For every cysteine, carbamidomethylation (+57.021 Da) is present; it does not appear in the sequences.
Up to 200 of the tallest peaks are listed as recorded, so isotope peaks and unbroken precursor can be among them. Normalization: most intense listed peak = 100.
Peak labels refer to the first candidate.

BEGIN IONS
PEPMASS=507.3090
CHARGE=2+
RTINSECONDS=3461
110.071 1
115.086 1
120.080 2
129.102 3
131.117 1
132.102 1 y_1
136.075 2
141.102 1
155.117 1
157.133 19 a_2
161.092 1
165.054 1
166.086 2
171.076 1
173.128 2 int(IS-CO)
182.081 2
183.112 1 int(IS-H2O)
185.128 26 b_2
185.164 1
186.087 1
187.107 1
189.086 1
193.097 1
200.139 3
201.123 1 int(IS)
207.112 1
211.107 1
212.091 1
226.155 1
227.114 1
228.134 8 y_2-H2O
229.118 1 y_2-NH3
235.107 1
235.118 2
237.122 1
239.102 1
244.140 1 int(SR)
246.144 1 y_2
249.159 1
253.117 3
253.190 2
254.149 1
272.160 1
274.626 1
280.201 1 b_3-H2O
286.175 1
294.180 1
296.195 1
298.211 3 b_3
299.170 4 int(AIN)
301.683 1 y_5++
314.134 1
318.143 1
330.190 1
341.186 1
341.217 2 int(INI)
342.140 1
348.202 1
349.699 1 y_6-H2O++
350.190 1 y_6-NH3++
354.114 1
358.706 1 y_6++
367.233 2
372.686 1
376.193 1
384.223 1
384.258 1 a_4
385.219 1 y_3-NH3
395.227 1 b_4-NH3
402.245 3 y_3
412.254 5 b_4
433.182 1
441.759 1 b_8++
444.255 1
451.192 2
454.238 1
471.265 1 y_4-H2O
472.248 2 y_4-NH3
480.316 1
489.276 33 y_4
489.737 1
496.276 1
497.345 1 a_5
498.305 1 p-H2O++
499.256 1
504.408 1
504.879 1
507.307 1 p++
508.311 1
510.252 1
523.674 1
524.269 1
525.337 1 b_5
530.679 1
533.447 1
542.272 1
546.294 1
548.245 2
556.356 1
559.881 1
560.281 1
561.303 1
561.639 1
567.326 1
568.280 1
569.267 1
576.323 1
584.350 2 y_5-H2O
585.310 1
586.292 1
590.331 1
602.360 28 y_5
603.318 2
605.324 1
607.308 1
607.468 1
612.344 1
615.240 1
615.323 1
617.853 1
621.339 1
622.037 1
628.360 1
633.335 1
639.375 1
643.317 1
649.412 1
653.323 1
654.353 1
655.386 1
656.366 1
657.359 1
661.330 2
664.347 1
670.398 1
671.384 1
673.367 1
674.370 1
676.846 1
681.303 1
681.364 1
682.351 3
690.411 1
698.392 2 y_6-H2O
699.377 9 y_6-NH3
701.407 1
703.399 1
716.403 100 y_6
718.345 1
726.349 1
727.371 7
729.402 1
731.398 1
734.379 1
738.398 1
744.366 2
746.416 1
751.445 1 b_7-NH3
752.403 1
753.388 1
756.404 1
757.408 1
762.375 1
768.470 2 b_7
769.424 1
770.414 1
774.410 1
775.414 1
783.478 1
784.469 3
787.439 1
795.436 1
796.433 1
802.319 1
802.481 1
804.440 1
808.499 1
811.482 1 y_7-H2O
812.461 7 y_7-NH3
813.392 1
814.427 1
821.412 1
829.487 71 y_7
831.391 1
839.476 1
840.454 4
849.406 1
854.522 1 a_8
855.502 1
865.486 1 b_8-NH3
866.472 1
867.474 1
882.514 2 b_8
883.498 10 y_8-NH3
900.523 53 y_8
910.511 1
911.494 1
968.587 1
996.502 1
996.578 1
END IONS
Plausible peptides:
  IAINISRNL: 99%
Modifications: none; Theoretical neutral mass: 1012.6029 Da; Explained intensity: 80%; Bond coverage: 8 of 8; Protein match: Biogenesis of lysosome-related organelles complex 1 subunit 2 (BLOC1S2, Q6QNY1); Location: 83-91
Likely also present: HPIPDLTGY, charge 2, m/z 506.76; its peaks: y_1 182.081, b_2 235.118, y_2 239.102, b_3 348.202, b_5 560.281, b_6 673.367, b_7 774.410

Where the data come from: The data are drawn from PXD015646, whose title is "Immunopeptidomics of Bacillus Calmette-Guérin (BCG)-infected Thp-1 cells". Experimental condition: organism: Homo sapiens infected with Mycobacterium bovis BCG; strain: THP-1; material: macrophage-like cells (PMA-differentiated); treatment: infection with BCG-GFP; extract: HLA class I-bound peptides (W6/32 immunoprecipitation); fraction: pooled even HPLC fractions. Protease: none. Measured on Orbitrap Fusion Lumos.